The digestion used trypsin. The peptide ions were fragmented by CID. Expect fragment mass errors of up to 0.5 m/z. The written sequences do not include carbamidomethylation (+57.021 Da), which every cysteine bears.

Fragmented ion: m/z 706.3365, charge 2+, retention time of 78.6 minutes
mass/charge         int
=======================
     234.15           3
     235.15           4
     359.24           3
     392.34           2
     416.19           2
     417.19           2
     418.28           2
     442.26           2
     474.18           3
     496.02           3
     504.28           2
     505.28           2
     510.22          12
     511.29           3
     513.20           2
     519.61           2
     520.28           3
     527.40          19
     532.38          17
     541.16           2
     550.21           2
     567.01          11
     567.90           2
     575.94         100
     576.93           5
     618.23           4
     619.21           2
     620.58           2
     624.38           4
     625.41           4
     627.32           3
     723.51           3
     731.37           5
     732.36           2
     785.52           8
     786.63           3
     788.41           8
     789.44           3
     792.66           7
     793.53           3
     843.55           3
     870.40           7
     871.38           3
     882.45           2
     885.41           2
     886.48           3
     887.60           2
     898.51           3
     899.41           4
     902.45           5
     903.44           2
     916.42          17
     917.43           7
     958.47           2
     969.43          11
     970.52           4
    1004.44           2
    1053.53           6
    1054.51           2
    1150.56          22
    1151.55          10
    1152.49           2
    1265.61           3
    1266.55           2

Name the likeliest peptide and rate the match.
NFPHQYDSYLK (99%)

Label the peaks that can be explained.
234.15 → a2
359.24 → b3
510.22 → y4
511.29 → y4+i
527.40 → y8²⁺
567.01 → y9-H2O²⁺
575.94 → y9²⁺
624.38 → b5
788.41 → y6
789.44 → y6+i
885.41 → b7-NH3
898.51 → y7-H2O
899.41 → y7-NH3
902.45 → b7
903.44 → b7+i
916.42 → y7
917.43 → y7+i
1053.53 → y8
1054.51 → y8+i
1150.56 → y9
1151.55 → y9+i
1152.49 → b9
1265.61 → b10
1266.55 → b10+i

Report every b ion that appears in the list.
b3, b5, b7, b9 and b10.

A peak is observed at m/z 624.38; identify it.
Peak m/z 624.38 -> b5: the first 5 residues (NFPHQ), charge 1+.

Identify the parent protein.
nitrite reductase (cytochrome; ammonia-forming) (B9G79_05130, A0A1Z3N6A3, Bdellovibrio bacteriovorus), residues 58 to 68.

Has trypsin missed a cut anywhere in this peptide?
There are none.